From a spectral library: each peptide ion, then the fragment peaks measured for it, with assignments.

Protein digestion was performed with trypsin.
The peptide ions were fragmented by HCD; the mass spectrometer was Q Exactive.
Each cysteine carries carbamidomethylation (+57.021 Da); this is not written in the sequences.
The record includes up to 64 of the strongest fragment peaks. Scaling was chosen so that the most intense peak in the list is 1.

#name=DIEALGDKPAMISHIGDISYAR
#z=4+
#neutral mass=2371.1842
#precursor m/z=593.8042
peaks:
167.056;0.03
173.092;0.03 int EA-CO
173.129;0.04
183.113;0.04
185.164;0.03
199.181;0.04
201.087;0.05 int EA
201.123;1.00 a2
225.098;0.04 int SH
226.119;0.05
229.118;0.20 b2
232.713;0.03
239.095;0.15
240.095;0.04
271.708;0.03
283.138;0.04
285.009;0.21
286.138;0.03 int LGD
296.162;0.04 y5-H2O 2+
299.061;0.15
300.060;0.04
300.134;0.04
302.108;0.03
353.232;0.03
355.069;0.87
358.160;0.11 b3
415.035;0.05
418.998;0.04
429.197;0.05 b4
432.720;0.08
440.971;0.03
441.226;0.21
453.912;0.03
454.737;0.04
489.571;0.03
496.249;0.10 y4
514.261;0.08
522.903;0.09
538.930;0.06
539.925;0.07
540.907;0.24
559.784;0.05 y10 2+
609.336;0.19 y5
616.816;0.06
682.350;0.05
713.374;0.05
715.367;0.07 y20 3+
716.032;0.05
724.363;0.06 y6
750.401;0.05
765.891;0.20 y14 2+
781.385;0.51 y7
830.438;0.06
835.041;0.05
894.466;0.28 y8
915.954;0.05 y17 2+
916.955;0.05
987.393;0.05
1026.543;0.05
1031.531;0.06 y9
1032.529;0.07 y9 isotope
1113.576;0.05
1114.551;0.04
1118.559;0.13 y10
$$$$
Match confidence: 99%

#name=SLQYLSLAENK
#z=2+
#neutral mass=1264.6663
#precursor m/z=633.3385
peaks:
91.054;0.04
92.332;0.05
101.071;0.19 immonium Q
102.055;0.04 immonium E
105.070;0.06
111.044;0.04
120.081;0.17
121.065;0.08
129.055;0.13
129.065;0.06
129.102;0.13 y1-H2O
130.086;0.04 y1-NH3
131.082;0.04
131.566;0.03
136.075;0.21 immonium Y
147.065;0.07
147.112;0.06 y1
159.092;0.03
165.076;0.16
173.129;0.34 a2
175.119;0.05
175.848;0.03
183.113;0.04 b2-H2O
187.087;0.03
187.144;1.00
190.111;0.03
199.180;0.03
201.123;0.16 b2
215.139;0.60
217.134;0.03
219.774;0.04
227.050;0.08
242.149;0.03
245.126;0.05
246.125;0.03
255.428;0.03
260.141;0.04
261.155;0.06 y2
280.293;0.03
283.200;0.03
288.134;0.05
292.128;0.06
329.180;0.06 b3
353.487;0.03
365.093;0.09
390.203;0.04 y3
457.008;0.04
461.236;0.08 y4
473.163;0.03
480.257;0.04
545.268;0.07
567.291;0.15
654.320;0.57
661.353;0.10 y6
687.343;0.14
749.391;0.04
767.406;0.74
773.117;0.04
774.435;0.07 y7
878.361;0.07
937.486;0.07 y8
981.532;0.07
1008.237;0.04
$$$$
Match confidence: 99%

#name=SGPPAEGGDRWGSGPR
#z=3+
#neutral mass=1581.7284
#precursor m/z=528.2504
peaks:
110.072;0.04
117.067;0.03 a2
120.082;0.03
127.087;0.05
129.103;0.11
130.087;0.02
131.082;0.28
136.076;0.16
141.103;0.03
145.061;0.05 b2
147.113;0.05
155.082;0.03
159.077;0.15
169.098;0.05
171.150;0.02
173.093;0.02
175.120;0.05 y1
183.066;0.03
186.089;0.04
199.146;0.02
219.114;0.04
223.109;0.03
231.114;0.03
242.115;0.03 b3
259.105;0.08
267.117;0.05
271.141;0.03
278.684;0.05
295.112;0.02
313.152;0.02
330.179;0.05
358.174;0.09
404.264;0.03
408.220;0.08 y7 2+
412.223;0.04
447.883;0.15 y13 3+
457.243;0.04
480.234;0.39 y14 3+
480.301;0.02
498.233;0.03
520.292;0.03
522.755;0.12 y10 2+
533.785;0.02
556.359;0.08
576.313;0.10
587.276;0.09 y11 2+
597.297;0.03
622.794;0.18 y12 2+
635.300;0.07
659.336;0.03 y6
662.318;0.03 y13-H2O 2+
662.811;0.05 y13-NH3 2+
671.321;1.00 y13 2+
671.940;0.02
705.358;0.07
712.362;0.06
715.350;0.03
719.853;0.08 y14 2+
720.350;0.09 y14 2+ isotope
740.321;0.02
851.387;0.02
868.418;0.21
967.489;0.17
1066.561;0.09
$$$$
Match confidence: 99%